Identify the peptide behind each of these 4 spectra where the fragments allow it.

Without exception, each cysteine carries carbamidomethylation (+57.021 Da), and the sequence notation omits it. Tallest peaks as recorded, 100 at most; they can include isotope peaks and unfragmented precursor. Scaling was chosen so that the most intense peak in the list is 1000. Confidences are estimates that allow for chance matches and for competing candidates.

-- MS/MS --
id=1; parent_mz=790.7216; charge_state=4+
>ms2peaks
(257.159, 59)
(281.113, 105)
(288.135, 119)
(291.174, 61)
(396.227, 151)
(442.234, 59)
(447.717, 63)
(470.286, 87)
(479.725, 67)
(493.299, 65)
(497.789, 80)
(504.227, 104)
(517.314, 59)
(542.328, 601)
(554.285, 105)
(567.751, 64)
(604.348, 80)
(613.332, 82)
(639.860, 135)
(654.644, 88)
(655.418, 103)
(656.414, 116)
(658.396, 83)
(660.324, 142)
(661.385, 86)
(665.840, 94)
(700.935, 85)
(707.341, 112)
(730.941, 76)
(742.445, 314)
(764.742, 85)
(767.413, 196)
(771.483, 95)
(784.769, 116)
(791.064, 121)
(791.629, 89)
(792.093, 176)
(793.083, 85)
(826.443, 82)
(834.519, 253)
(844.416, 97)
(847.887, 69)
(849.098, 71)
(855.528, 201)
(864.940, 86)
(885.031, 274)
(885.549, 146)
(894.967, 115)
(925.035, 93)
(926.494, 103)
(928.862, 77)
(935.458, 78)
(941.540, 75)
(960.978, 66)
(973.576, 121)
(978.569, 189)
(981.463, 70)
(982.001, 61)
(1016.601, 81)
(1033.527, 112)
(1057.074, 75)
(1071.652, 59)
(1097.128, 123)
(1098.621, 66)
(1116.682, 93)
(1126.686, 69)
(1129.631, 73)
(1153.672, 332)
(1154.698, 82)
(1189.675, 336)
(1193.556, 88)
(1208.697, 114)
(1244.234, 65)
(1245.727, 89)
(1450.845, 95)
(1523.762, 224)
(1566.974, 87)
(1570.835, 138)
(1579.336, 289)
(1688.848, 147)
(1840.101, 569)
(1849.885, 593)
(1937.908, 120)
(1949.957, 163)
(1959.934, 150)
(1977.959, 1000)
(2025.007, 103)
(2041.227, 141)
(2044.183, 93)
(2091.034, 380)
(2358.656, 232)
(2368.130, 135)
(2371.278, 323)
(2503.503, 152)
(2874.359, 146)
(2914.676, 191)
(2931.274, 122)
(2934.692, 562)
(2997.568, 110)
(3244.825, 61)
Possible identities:
- LLLSACHLLVSLATTVRPVFLISIPAVQK | 0.90
Error: -1.4 ppm
Intensity explained: 25%
Peaks accounted for:
mz,ion
257.159,y2-H2O
396.227,internal PAVQ
542.328,y5
604.348,b11²⁺
655.418,y6
656.414,y12²⁺
742.445,y7
834.519,y15²⁺
855.528,y8
885.031,y16²⁺
925.035,b17²⁺
973.576,b18²⁺
978.569,y27³⁺
1126.686,y21²⁺
1189.675,b11-H2O
1244.234,b23-H2O²⁺
1566.974,y14
1840.101,y17

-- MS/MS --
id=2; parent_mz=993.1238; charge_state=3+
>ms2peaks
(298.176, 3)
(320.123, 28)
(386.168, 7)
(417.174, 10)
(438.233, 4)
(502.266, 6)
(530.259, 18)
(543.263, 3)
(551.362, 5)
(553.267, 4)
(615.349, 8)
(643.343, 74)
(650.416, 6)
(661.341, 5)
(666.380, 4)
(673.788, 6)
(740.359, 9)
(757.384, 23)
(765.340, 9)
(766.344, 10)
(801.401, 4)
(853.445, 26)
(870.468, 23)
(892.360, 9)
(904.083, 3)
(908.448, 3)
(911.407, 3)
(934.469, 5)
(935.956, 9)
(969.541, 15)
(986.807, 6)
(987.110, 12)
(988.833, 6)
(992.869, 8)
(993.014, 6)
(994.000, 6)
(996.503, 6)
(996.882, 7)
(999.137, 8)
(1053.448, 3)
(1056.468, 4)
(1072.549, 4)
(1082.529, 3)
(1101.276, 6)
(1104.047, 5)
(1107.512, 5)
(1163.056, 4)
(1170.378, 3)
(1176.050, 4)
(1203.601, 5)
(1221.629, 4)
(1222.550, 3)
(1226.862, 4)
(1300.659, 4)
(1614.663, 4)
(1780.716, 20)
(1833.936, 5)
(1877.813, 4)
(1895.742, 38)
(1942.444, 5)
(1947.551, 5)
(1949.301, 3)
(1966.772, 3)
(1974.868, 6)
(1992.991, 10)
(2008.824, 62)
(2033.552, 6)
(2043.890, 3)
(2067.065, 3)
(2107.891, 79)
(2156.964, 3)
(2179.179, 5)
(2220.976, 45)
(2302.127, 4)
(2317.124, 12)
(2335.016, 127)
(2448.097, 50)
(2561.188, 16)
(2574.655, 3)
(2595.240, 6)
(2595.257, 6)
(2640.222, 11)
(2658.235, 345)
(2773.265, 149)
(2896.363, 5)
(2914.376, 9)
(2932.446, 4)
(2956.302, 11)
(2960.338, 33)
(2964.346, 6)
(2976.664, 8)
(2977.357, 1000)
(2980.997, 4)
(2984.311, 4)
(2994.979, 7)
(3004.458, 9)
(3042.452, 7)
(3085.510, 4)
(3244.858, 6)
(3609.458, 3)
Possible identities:
- GFDPLLNLVLDGTM[Oxidation]EYM[Oxidation]RDPDDQYK | 0.90
Error: -0.9 ppm
Intensity explained: 84%
Peaks accounted for:
mz,ion
320.123,b3
417.174,b4
438.233,y3
502.266,a5
530.259,b5
615.349,a6
643.343,b6
673.788,y10²⁺
740.359,b7-NH3
757.384,b7
765.340,y6
853.445,b8-NH3
870.468,b8
969.541,b9
987.110,p-H2O³⁺
1780.716,y14
1895.742,y15
2008.824,y16
2043.890,y17-CH4SO
2107.891,y17
2156.964,y18-CH4SO
2220.976,y18
2335.016,y19
2448.097,y20
2561.188,y21
2640.222,y22-H2O
2658.235,y22
2773.265,y23
2977.357,p

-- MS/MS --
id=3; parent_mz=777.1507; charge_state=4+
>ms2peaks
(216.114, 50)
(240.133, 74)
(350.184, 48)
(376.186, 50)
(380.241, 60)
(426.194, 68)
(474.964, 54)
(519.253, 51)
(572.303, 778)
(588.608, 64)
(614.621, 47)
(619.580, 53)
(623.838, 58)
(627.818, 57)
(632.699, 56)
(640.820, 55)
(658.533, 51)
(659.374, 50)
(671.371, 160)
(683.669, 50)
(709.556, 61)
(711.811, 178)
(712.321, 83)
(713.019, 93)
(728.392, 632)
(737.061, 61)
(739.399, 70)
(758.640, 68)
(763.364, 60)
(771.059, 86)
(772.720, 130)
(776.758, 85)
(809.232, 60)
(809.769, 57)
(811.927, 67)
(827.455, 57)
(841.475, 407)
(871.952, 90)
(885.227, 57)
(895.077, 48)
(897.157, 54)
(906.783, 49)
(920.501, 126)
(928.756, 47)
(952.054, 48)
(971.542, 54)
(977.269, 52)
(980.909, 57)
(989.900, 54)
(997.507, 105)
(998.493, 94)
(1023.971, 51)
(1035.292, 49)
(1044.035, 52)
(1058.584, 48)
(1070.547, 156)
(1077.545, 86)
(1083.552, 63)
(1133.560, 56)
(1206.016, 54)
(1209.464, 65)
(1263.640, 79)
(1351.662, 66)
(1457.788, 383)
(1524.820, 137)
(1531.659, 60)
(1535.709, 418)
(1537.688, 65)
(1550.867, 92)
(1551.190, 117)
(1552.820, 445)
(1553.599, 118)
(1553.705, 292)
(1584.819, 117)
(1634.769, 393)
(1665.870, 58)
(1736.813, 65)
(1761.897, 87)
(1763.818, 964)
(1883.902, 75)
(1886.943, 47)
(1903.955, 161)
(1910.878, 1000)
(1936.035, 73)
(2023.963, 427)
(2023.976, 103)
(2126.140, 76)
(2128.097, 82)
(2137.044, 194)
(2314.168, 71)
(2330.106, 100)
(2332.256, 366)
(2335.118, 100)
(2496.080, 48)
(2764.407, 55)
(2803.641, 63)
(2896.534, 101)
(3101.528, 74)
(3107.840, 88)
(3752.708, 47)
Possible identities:
- TALHWACSAGHTEIVEFLLQLGVPVNDK | 0.90
Error: -0.5 ppm
Intensity explained: 41%
Peaks accounted for:
mz,ion
376.186,y3
572.303,y5
588.608,b16³⁺
671.371,y6
711.811,b13²⁺
713.019,b19³⁺
728.392,y7
841.475,y8
1535.709,b14
1634.769,b15
1763.818,b16
1910.878,b17
2023.976,b18
2137.044,b19

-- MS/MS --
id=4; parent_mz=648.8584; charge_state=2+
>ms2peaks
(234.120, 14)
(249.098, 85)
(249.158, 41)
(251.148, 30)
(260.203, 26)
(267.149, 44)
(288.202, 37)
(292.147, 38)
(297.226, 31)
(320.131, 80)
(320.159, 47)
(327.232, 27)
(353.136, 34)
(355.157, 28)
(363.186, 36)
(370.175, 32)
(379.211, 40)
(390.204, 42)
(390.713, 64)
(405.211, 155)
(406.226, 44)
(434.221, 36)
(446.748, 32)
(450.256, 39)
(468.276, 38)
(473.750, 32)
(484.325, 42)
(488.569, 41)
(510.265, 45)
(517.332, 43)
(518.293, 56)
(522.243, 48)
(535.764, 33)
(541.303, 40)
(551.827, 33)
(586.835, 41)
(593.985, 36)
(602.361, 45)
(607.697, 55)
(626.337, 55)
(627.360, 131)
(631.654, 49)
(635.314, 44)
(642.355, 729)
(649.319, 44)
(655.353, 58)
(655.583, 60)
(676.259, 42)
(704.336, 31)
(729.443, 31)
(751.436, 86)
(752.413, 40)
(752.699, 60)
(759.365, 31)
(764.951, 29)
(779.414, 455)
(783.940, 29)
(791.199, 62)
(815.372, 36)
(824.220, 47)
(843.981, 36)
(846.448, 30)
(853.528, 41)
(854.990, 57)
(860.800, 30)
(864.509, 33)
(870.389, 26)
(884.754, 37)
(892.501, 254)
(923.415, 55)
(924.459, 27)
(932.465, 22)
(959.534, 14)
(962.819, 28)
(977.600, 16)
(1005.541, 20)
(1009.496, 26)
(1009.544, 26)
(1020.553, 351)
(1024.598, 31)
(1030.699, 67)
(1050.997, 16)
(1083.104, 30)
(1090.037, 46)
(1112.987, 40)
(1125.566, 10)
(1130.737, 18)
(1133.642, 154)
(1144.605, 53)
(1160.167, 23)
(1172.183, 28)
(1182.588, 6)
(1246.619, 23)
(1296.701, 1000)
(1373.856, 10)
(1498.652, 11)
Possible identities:
- SVAFLHEPQLR | 0.40
Peaks accounted for:
mz,ion
288.202,y2
355.157,internal EPQ
390.204,y6²⁺
405.211,b4
446.748,y7²⁺
518.293,b5
627.360,a6
642.355,y5
655.353,b6
779.414,y6
892.501,y7
1009.496,b9
1296.701,p

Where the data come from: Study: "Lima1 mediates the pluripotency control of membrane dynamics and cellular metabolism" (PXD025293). Sample: Mus musculus. The enzyme used for digestion was trypsin. Mass spectrometer used: timsTOF Pro. Note that fragments of known charge are reported as if singly charged.